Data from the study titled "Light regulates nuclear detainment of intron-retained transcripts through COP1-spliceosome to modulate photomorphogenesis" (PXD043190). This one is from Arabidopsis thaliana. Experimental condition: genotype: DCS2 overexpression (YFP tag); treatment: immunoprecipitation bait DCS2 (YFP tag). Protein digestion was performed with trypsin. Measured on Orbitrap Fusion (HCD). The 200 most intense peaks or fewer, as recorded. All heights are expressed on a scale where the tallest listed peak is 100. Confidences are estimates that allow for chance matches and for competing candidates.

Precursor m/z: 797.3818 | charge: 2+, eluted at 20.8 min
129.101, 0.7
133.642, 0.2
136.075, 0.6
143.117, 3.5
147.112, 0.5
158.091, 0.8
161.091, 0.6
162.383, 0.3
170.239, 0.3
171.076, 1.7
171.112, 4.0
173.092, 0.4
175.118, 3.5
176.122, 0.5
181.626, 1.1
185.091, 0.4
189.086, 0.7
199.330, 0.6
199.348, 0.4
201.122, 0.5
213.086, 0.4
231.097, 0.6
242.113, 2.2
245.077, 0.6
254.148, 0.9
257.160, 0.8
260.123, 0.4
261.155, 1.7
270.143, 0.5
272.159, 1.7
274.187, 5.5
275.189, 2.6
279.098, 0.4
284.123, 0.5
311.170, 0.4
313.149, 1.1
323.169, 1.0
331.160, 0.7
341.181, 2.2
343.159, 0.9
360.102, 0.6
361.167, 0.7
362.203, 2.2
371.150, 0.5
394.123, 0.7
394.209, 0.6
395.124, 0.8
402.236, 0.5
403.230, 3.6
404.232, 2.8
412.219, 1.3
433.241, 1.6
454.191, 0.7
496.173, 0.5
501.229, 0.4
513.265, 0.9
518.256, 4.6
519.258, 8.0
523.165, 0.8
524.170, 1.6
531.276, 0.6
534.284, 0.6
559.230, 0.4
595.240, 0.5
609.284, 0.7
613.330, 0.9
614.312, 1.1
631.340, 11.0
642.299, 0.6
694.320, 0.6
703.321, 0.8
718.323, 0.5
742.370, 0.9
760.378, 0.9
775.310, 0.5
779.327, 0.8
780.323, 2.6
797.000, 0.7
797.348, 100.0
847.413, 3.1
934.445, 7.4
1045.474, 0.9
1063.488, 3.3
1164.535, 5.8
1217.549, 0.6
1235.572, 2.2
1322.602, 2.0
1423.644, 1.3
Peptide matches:
- AVTSATESSEPTATNK [99%]
Molecular formula: C64H108N18O29; Share of listed intensity explained: 31%; Stretches of unproven order: A1-V2
Matched peaks: y1-H2O at 129.101, a2 at 143.117, y1 at 147.112, int(TS-CO) at 161.091, int(TS-H2O) at 171.076, b2 at 171.112, int(AT) at 173.092, int(TS) at 189.086, int(VT) at 201.122, int(TE-H2O) at 213.086, int(TE) at 231.097, int(TSA-H2O) at 242.113, b3-H2O at 254.148, int(TSA) at 260.123, y2 at 261.155, int(PTA) at 270.143, b3 at 272.159, b4-H2O at 341.181, y3 at 362.203, b5-H2O at 412.219, y4 at 433.241, b6-H2O at 513.265, b6 at 531.276, y5 at 534.284, y12-H2O^2 at 609.284, y6-H2O at 613.330, y6-NH3 at 614.312, y6 at 631.340, y14-H2O^2 at 703.321, y7-H2O at 742.370, y7 at 760.378, y8 at 847.413, y9 at 934.445, y10-H2O at 1045.474, y10 at 1063.488, y11 at 1164.535, y12 at 1235.572, y13 at 1322.602, y14 at 1423.644